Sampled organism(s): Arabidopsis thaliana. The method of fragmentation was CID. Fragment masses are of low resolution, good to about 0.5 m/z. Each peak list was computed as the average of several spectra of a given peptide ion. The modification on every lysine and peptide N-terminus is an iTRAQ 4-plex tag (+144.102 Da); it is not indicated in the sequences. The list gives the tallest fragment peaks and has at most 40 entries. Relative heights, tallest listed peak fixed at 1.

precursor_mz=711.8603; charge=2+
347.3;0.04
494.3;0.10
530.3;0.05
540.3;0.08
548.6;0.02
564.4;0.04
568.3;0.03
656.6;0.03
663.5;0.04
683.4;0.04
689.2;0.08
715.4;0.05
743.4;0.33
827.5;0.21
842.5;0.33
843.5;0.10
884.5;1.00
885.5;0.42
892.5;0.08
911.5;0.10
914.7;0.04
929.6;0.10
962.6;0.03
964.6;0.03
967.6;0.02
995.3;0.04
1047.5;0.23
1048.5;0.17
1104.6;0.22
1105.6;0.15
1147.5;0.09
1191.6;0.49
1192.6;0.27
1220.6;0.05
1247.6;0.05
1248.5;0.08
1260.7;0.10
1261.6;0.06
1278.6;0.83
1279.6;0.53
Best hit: SSGYGFVSFATR
Chance of being right: 99%
Formula: C62[13C]3H95N16[15N]O19
Monoisotopic mass: 1421.7061 Da
Intensity explained: 69%
Cleavages seen: 11 of 11
Order not shown by the fragments: none
Interpreted peaks: 884.5 (y8) | 1191.6 (y11) | 885.5 (y8 isotope) | 743.4 (b6) | 842.5 (b7) | 1192.6 (y11 isotope) | 1047.5 (y9) | 1104.6 (y10) | 827.5 (y7) | 1048.5 (y9 isotope) | 1105.6 (y10 isotope) | 843.5 (b7 isotope) | 929.6 (b8) | 911.5 (b8-H2O) | 494.3 (y4) | 1147.5 (b10) | 1248.5 (b11) | 1220.6 (a11) | 715.4 (a6) | 347.3 (y3) | 564.4 (y5-NH3) | 663.5 (y6-NH3) | 568.3 (a5)